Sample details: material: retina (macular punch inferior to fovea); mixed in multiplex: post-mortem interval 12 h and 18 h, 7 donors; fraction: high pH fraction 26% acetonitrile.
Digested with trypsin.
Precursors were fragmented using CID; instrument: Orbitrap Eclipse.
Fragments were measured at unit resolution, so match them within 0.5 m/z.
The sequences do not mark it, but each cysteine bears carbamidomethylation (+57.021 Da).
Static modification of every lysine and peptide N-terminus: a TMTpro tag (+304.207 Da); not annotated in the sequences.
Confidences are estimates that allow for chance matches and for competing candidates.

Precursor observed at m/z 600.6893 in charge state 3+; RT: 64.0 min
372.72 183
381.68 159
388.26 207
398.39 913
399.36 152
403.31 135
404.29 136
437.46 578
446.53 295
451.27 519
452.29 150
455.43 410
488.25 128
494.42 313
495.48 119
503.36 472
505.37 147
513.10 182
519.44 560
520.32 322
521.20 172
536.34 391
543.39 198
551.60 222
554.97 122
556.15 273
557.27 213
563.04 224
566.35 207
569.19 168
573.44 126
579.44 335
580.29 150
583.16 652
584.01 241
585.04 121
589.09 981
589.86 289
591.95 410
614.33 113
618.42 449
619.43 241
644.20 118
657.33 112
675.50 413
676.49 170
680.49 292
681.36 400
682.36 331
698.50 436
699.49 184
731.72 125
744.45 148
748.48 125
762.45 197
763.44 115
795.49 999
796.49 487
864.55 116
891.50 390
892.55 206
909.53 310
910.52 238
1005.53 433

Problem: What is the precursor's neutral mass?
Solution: By the relation M = (m/z − 1.00728) × 3, M is 1799.046 Da.

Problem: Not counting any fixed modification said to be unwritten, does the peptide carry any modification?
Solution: None to report.

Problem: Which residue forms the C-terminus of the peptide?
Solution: Arginine, i.e. R.

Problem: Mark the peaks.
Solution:
* 488.25 = y4
* 698.50 = y6 +PL
* 795.49 = y7 +P
* 398.39 = y7^2
* 909.53 = y8 +N
* 455.43 = y8^2
* 591.95 = y11^2 +GSE
* 519.44 = b2 +TL
* 618.42 = b3 +V
* 675.50 = b4 +G
* 762.45 = b5 +S
* 891.50 = b6 +E
* 1005.53 = b7 +N
* 503.36 = b7^2
* 680.49 = y6-18
* 744.45 = b5-18
* 494.42 = b7-18^2
* 657.33 = b10^2 or b4-18
* 619.43 = b3 iso1
* 676.49 = b4 iso1
* 699.49 = y6 iso1
* 763.44 = b5 iso1
* 796.49 = y7 iso1
* 892.55 = b6 iso1

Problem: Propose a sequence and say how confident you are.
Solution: TLVGSENPPLTVIR (near certain, 99%)